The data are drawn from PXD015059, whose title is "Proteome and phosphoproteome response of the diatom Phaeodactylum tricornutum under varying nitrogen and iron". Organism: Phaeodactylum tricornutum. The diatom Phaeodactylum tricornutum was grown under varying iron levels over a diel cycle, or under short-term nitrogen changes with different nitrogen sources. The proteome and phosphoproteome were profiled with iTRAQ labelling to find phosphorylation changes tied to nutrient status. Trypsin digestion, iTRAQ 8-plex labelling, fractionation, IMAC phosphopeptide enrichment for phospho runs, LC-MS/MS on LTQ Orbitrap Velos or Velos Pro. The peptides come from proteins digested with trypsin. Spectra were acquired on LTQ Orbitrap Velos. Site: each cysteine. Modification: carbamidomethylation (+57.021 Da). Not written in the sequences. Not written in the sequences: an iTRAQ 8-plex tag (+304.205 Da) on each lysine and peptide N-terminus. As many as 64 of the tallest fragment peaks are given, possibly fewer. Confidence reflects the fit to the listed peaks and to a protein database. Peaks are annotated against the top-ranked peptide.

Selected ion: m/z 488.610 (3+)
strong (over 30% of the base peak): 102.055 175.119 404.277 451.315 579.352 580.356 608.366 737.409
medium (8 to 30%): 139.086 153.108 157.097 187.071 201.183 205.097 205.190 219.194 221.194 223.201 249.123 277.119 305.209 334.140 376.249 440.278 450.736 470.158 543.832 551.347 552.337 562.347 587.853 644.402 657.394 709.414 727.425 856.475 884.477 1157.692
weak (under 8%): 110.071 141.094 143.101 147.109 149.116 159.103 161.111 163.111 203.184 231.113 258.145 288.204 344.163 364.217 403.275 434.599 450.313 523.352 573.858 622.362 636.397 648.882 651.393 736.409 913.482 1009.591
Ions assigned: {"102.06": "Imm-E", "187.07": "int(GE)", "205.10": "int(FG)", "249.12": "int(EF-CO)", "277.12": "int(EF)", "305.21": "tag ion", "334.14": "int(FGE)", "364.22": "y(3)++", "404.28": "b(1)", "451.32": "y(1)", "523.35": "a(2)", "551.35": "b(2)", "562.35": "y(2)-H2O", "580.36": "y(2)", "608.37": "b(3)", "709.41": "y(3)-H2O", "727.43": "y(3)", "737.41": "b(4)", "856.48": "y(4)", "884.48": "b(5)", "913.48": "y(5)"}
Possible sequences:
1. VFGEFEK - 90%
Calculated mass: 1462.8281 Da; Share of listed intensity explained: 57%